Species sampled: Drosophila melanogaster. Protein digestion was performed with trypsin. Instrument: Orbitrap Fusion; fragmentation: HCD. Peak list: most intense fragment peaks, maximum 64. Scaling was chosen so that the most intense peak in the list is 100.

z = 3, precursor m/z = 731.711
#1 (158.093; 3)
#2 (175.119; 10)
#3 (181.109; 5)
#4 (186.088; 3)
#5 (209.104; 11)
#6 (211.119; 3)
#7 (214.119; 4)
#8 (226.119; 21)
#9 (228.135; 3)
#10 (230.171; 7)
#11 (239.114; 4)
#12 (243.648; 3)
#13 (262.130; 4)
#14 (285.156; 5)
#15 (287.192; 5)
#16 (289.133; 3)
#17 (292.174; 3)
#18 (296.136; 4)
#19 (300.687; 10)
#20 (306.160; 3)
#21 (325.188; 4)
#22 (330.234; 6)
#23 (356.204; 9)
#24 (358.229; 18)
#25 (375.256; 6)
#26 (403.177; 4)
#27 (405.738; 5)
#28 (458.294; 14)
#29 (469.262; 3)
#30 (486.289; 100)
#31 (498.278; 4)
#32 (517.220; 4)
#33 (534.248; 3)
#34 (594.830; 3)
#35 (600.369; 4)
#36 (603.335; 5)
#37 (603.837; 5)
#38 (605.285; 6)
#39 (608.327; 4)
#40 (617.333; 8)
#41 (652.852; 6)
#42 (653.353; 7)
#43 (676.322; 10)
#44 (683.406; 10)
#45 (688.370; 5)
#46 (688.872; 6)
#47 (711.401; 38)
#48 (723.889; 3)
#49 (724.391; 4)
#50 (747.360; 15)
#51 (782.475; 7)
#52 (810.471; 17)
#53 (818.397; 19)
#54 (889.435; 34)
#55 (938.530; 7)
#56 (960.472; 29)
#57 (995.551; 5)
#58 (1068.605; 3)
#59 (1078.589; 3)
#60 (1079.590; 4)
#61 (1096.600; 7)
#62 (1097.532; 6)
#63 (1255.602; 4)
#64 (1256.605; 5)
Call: [TMT6plex]-GAQPQVQGTHAAAAAANNMR
Confidence in the match: firm, 99%
Other possibilities: none
Molecular formula: C87[13C]4H150N31[15N]O29S; Theoretical neutral mass: 2192.1072 Da; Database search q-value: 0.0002; Protein's organism: Drosophila melanogaster; Neutral mass: 2192.111 Da
Assignments: [(158.09, "y1-NH3+"), (175.12, "y1+"), (181.11, "int HA-CO"), (186.09, "int QG"), (209.10, "int HA"), (211.12, "int TH-CO"), (214.12, "int AAA"), (226.12, "int QP"), (228.14, "int QV"), (230.17, "whole tag"), (239.11, "int TH"), (285.16, "int VQG"), (287.19, "b1+"), (289.13, "y2-NH3+"), (296.14, "int GTH"), (306.16, "y2+"), (325.19, "int PQV"), (330.23, "a2+"), (358.23, "b2+"), (403.18, "y3-NH3+"), (458.29, "a3+"), (469.26, "b3-NH3+"), (486.29, "b3+"), (517.22, "y4-NH3+"), (534.25, "y4+"), (605.29, "y5+"), (608.33, "b10-H2O++"), (617.33, "b10++"), (652.85, "b11++"), (653.35, "b11++ isotope"), (676.32, "y6+"), (683.41, "a5+"), (688.37, "b12++"), (688.87, "b12++ isotope"), (711.40, "b5+"), (723.89, "b13++"), (724.39, "b13++ isotope"), (747.36, "y7+"), (782.48, "a6+"), (810.47, "b6+"), (818.40, "y8+"), (889.44, "y9+"), (938.53, "b7+"), (960.47, "y10+"), (995.55, "b8+"), (1068.61, "a9+"), (1078.59, "b9-H2O+"), (1079.59, "b9-H2O+ isotope"), (1096.60, "b9+"), (1097.53, "y11+"), (1255.60, "y13+"), (1256.61, "y13+ isotope")]